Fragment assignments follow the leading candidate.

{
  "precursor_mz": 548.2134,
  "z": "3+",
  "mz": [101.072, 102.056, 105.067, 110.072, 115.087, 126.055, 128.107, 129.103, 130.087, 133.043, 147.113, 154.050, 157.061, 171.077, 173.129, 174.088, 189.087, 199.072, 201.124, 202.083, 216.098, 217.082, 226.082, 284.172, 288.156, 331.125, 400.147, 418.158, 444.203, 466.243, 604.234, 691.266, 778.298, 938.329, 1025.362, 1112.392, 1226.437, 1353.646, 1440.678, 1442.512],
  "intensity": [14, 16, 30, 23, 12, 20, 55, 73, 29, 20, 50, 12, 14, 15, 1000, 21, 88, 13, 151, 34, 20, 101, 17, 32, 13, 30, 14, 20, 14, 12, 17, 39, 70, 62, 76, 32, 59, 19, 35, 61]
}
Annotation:
102.06,immonium E
110.07,immonium H
129.10,y1-H2O
130.09,y1-NH3
133.04,immonium C(cam)
147.11,y1
173.13,a2
174.09,internal NS-CO
189.09,internal SE-CO
199.07,internal SE-H2O
201.12,b2
202.08,internal NS
217.08,internal SE
284.17,y2
288.16,b3
331.13,internal SEN
418.16,internal SENS
444.20,y3
604.23,y4
691.27,y5
778.30,y6
938.33,y7
1025.36,y8
1112.39,y9
1226.44,y10
1442.51,y12
Possible sequences:
- SISENSSC(cam)SSC(cam)C(cam)HK (prob. 99%)
Modified residues: carbamidomethylation on C8, carbamidomethylation on C11 and carbamidomethylation on C12
Mass error: +0.1 ppm
Matched intensity: 88%
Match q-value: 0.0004
Protein match: Proline-rich protein 11 (Prr11, Q8BHE0)
Protein's organism: Mus musculus
Measured neutral mass: 1641.618 Da

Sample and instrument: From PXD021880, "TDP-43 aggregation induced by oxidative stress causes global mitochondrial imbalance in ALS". Species of origin: Mus musculus. Enzyme: trypsin. Which instrument? Q Exactive HF. Where isotope peaks gave a fragment's charge, it was converted to its singly charged m/z.